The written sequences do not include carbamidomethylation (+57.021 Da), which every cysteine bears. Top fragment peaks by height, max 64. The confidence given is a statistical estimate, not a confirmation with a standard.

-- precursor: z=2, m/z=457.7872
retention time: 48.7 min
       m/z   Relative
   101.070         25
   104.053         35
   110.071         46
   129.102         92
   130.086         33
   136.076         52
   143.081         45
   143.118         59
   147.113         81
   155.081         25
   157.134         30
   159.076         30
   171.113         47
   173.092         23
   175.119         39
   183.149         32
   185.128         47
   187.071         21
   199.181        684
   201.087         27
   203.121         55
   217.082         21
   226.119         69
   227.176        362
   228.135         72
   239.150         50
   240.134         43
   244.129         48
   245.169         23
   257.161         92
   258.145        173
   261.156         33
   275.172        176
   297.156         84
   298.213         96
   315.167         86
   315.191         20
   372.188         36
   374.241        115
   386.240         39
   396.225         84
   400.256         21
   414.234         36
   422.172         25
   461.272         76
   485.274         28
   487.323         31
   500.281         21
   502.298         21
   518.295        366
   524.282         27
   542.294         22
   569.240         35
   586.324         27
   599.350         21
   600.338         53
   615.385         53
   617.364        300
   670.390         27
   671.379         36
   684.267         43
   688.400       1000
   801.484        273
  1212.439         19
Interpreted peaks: 101.070 is Imm-Q; 129.102 is y1-H2O; 130.086 is y1-NH3; 143.118 is internal-AV-CO; 147.113 is y1; 157.134 is internal-LA-CO; 171.113 is internal-AV; 185.128 is internal-LA; 199.181 is a2; 226.119 is internal-VGS-H2O; 227.176 is b2; 228.135 is internal-VQ; 244.129 is internal-VGS; 257.161 is y2-H2O; 258.145 is y2-NH3; 275.172 is y2; 297.156 is internal-SVQ-H2O; 298.213 is b3; 315.167 is internal-SVQ; 372.188 is internal-GSVQ; 374.241 is y3; 461.272 is y4; 500.281 is y5-H2O; 518.295 is y5; 599.350 is y6-H2O; 600.338 is y6-NH3; 617.364 is y6; 670.390 is y7-H2O; 671.379 is y7-NH3; 688.400 is y7; 801.484 is y8
Call: ILAVGSVQK
Chance of being right: 99%
Modified residues: none | Calculated mass: 913.5597 Da | Bonds covered: 8 of 8 | Cleavage: one end was not made by the enzyme

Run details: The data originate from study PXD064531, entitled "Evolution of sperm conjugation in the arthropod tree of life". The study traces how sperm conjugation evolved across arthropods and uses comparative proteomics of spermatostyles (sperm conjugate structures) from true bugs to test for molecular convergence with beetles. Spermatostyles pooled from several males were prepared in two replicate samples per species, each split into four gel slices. The sample: organism: Cuerna striata; material: spermatostyles (pooled from several males); extract: SDS-PAGE gel slice, in-gel tryptic digest; fraction: gel slice 2. Protein cleavage by trypsin. Instrument for these spectra: Orbitrap Fusion Lumos.